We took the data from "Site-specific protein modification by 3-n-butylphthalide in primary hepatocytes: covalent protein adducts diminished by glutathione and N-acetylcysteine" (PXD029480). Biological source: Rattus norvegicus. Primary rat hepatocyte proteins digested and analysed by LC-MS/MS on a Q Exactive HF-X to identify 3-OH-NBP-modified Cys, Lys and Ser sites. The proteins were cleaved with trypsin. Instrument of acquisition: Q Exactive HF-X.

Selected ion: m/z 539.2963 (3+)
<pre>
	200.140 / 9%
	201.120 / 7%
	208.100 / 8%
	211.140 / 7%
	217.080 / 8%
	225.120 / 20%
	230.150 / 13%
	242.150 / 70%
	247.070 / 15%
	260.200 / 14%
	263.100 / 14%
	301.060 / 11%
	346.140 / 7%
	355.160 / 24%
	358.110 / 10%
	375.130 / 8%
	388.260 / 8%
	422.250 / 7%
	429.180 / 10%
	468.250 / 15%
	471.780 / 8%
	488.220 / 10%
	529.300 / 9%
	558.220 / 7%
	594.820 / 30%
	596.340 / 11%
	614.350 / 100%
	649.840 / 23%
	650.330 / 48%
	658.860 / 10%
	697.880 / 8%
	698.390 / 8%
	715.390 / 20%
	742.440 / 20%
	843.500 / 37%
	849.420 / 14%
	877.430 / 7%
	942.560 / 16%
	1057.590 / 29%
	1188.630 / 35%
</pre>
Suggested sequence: SVLQMDVTKPEQIK - firm, 99%
Modifications: none
Formula: C70H122N18O23S
Calculated mass: 1614.8651 Da
Explained intensity: 74%
Bond coverage: 10 of 13
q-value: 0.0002
Taxon: Rattus norvegicus
Neutral mass: 1614.867 Da
Termini: one end was not made by the enzyme
Order not shown by the fragments: S1-V2, P10-E11, I13-K14
Peak assignments:
  260.200 y2
  388.260 y3
  614.350 y5
  742.440 y6
  843.500 y7
  422.250 y7(2+)
  942.560 y8
  471.780 y8(2+)
  1057.590 y9
  529.300 y9(2+)
  1188.630 y10
  594.820 y10(2+)
  658.860 y11(2+)
  715.390 y12(2+)
  596.340 y5-18
  649.840 y11-18(2+)
  650.330 y11-17(2+)
  230.150 int TK
  242.150 int LQ
  355.160 int PEQ
  488.220 int LQMD